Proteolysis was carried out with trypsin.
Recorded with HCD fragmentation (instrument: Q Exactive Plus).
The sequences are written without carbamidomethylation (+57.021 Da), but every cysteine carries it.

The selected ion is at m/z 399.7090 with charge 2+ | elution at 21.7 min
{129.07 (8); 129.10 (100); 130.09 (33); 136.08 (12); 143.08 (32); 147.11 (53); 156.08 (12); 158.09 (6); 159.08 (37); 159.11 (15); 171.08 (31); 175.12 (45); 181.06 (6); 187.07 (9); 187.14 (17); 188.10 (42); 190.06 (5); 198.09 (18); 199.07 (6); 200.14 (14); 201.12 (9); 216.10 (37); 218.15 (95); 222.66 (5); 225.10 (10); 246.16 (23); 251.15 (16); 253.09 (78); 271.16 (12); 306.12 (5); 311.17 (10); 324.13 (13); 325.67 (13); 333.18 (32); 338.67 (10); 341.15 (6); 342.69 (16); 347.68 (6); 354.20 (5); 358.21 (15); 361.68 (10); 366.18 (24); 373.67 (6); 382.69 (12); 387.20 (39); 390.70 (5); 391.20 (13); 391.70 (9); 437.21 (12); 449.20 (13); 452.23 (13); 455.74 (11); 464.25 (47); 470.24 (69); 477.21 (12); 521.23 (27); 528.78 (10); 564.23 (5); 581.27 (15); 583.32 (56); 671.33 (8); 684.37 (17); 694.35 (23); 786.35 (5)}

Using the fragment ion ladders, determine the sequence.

In neutral form, the 2+ precursor at m/z 399.7090 has a mass of 797.403 Da.

y fragments, read from the C-terminus, starting with one water and one proton (19.018):
y1 147.11: +128.09 = K
y2 218.15: +71.04 = A
y3 333.18: +115.03 = D
y4 470.24: +137.06 = H
y5 583.32: +113.08 = L/I
y6 684.37: +101.05 = T
Final y -> MH+: 114.04 = N

Take a proton (1.007) as the start and read the b series from the N-terminus:
b2 216.10: +215.09 = a gap consistent with N + T, or Q + S
b(n) 581.27: +365.17 = residues not identified by this step
From the last b ion to the whole peptide (MH+, less water): 199.13 = a gap consistent with A + K

Peptide: NTLHDAK | calculated mass: 797.403 Da. The steps do not tell L from I, so the letters chosen there are not shown by the ladders.

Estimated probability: 99%
Assignments: 129.10 is y1-H2O, 130.09 is y1-NH3, 147.11 is y1, 188.10 is a2, 198.09 is b2-H2O, 199.07 is b2-NH3, 200.14 is y2-H2O, 201.12 is y2-NH3, 216.10 is b2, 218.15 is y2, 311.17 is b3-H2O, 324.13 is int. HDA, 333.18 is y3, 342.69 is y6++, 366.18 is int. LHD, 390.70 is parent-H2O++, 391.20 is parent-NH3++, 437.21 is int. LHDA, 452.23 is y4-H2O, 470.24 is y4, 581.27 is b5, 583.32 is y5, 684.37 is y6